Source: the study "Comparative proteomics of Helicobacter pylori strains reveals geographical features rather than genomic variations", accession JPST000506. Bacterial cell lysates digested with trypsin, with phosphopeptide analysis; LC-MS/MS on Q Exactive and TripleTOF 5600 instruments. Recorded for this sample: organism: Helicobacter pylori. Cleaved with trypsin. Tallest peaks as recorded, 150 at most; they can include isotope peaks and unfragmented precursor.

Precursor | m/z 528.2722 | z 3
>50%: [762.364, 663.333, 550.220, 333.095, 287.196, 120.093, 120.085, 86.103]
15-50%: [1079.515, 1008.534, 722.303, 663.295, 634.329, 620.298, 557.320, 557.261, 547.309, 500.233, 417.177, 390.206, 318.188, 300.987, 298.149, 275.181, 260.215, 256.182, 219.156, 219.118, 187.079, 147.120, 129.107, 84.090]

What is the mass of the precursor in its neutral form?
Multiplying (m/z − 1.00728) by 3 gives a neutral mass of 1581.795 Da.

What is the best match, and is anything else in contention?
GEGLFAFVVLC(+57.02)DGAK
Chance of being right: 99%
Other contenders: none found

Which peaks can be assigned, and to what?
- y4-NH3++, 187.08
- y3, 275.18
- y4, 390.21
- y5, 550.22
- b6-H2O, 557.26
- y6, 663.30
- y7, 762.36
- y9, 1008.53
- y10, 1079.52

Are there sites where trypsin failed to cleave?
No.

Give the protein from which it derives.
Acetyl-coenzyme A synthetase (acsA, O25686, Helicobacter pylori), residues 566 to 580.

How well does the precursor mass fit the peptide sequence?
The error is +5.5 ppm, given a calculated m/z of 528.2693.

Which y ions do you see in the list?
y3, y4, y5, y6, y7, y9 and y10.